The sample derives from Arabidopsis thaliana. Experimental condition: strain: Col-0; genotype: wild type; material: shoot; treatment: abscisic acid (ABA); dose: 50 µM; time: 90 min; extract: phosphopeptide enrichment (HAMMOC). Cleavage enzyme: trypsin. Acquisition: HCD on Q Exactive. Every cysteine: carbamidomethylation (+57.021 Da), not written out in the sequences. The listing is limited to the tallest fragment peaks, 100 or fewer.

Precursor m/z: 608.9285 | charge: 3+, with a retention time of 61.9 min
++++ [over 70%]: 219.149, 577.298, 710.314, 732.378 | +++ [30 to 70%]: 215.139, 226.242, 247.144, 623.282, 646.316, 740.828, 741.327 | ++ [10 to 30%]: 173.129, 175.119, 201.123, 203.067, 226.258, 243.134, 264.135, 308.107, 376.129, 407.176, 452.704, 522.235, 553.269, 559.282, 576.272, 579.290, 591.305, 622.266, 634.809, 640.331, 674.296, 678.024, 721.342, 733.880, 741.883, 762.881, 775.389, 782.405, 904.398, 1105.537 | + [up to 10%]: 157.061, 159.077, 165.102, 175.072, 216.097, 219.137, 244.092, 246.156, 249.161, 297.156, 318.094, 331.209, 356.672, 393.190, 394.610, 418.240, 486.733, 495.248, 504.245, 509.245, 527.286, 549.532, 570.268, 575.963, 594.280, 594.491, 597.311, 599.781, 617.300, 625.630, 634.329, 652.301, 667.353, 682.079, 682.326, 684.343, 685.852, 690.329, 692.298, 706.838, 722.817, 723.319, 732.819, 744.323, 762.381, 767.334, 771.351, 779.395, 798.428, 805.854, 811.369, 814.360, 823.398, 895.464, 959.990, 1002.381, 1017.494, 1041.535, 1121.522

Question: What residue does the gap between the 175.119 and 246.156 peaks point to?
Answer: The spacing of 71.037 matches alanine (A), whose residue mass is 71.037.

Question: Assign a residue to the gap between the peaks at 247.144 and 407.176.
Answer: Gap 160.032: cysteine (C) with carbamidomethylation, residue mass 160.031.

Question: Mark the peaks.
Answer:
| m/z | ion |
|---|---|
| 175.119 | y1 |
| 246.156 | y2 |
| 393.190 | y3 |
| 522.235 | y4 |
| 623.282 | y5 |
| 710.314 | y6 |
| 823.398 | y7 |
| 247.144 | b2 |
| 407.176 | b3 |
| 622.266 | b5 |
| 1002.381 | b8 |
| 559.282 | y5-CH4SO |
| 646.316 | y6-CH4SO |
| 692.298 | y6-H2O |
| 1105.537 | y10-H3PO4 |
| 553.269 | y10-H3PO4++ |
| 617.300 | y11-H3PO4++ |
| 740.828 | y13-H3PO4++ |
| 814.360 | y14-H3PO4++ |
| 904.398 | b8-H3PO4 |
| 219.149 | a2 |
| 576.272 | precursor-H3PO4+++ |
| 376.129 | int CSQ |
| 741.327 | y13-H3PO4++ iso1 |

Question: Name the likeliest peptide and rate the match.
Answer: VFCSQVS(+79.97)NLSTEM(+15.99)AR
Confidence: confident

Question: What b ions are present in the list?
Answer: b2, b3, b5 and b8.

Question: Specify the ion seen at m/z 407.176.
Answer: m/z: 407.176 | Ion: b3 | Description: the first 3 residues (VFC), charge 1+

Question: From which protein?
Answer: Enhancer of mRNA-decapping protein 4 (VCS, Q9LTT8), residues 821 to 835 (shared; other genes: 3).

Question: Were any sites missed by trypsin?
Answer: No missed cleavages.